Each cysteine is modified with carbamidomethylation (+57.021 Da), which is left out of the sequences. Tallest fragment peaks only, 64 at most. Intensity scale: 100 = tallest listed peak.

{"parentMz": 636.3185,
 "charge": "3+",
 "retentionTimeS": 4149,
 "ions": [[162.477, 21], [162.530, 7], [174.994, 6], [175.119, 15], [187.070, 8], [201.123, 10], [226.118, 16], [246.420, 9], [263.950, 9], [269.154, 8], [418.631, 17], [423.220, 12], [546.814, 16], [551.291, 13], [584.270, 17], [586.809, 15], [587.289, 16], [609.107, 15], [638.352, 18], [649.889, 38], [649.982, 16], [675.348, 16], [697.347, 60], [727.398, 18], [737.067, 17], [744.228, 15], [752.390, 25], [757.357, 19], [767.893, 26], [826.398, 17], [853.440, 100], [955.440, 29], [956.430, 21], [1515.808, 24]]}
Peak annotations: 638.352 -> y5, 752.390 -> y6, 853.440 -> y7, 767.893 -> y13++, 584.270 -> b5, 697.347 -> b6, 826.398 -> b7, 955.440 -> b8, 201.123 -> int VT
Top hit: (ac)-SDKPNLEEVTNFDKTK (99%)
Formula: C82H131N21O31
Intensity explained: 44%
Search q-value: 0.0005

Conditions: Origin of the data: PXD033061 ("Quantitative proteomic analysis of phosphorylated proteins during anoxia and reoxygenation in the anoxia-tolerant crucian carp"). Origin (species): Carassius carassius. Sample details: material: brain; extract: phosphopeptides (TiO2 enrichment). Digestion was done with trypsin. MS/MS acquired on Q Exactive.